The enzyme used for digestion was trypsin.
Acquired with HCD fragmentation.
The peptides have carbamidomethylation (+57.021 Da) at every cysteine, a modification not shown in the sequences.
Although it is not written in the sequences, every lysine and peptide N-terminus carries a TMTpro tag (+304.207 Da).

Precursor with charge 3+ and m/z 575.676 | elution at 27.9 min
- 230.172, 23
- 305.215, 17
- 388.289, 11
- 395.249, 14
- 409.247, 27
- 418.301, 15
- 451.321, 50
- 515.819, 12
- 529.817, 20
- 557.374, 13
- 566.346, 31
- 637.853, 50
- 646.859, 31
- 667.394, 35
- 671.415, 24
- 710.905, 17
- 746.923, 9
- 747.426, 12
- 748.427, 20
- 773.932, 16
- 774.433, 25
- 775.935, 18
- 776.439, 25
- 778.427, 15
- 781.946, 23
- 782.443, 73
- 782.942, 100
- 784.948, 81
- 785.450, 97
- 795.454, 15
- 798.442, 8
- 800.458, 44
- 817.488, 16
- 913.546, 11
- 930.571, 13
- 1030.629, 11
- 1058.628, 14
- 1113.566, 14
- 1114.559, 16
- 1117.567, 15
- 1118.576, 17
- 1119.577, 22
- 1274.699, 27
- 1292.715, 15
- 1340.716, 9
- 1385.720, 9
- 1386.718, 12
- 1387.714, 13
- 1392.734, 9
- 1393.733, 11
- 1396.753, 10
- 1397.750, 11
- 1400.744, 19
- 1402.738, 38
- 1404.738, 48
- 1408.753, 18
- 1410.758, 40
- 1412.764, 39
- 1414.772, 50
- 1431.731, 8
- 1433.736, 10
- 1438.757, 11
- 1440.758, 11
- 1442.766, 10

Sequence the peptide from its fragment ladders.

The precursor ion (m/z 575.676, charge 3+) has a neutral mass of 1724.006 Da.

y series, C-terminal residue first, counted from water plus a proton (19.018):
y1 451.321: +432.303 = K(+304.21)
y2 566.346: +115.025 = D
y3 667.394: +101.048 = T
y4 795.454: +128.060 = Q
Step from the last y ion to MH+: 929.56 = a stretch of undetermined residues

The b series goes from the N-terminus, and its starting value is a proton (1.007):
b1 418.301: +417.294 = L/I with the terminal +304.21
b 817.488: +399.187 = a stretch of undetermined residues
b 930.571: +113.083 = L/I
b 1058.628: +128.057 = Q
b 1274.699: +216.071 = a gap that may be D + T, or E + S (this step gives no order)
Mass difference, last b ion to MH+ minus H2O: 432.30 = K(+304.21)

From these steps alone: L<gap 399.187>LQTDK. Any L could be I.

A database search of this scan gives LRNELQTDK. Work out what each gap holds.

RNE accounts for the 399.187 gap (calc. 399.187).
The peptide's calculated mass is 1724.008 Da.

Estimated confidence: 0.99
Annotated peaks: 305.215 = whole tag, 409.247 = b4 2+, 418.301 = b1, 451.321 = y1, 529.817 = b6 2+, 557.374 = b2-NH3, 566.346 = y2, 637.853 = b8 2+, 667.394 = y3, 671.415 = b3-NH3, 778.427 = y4-NH3, 795.454 = y4, 800.458 = b4-NH3, 817.488 = b4, 913.546 = b5-NH3, 930.571 = b5, 1030.629 = a6, 1058.628 = b6, 1274.699 = b8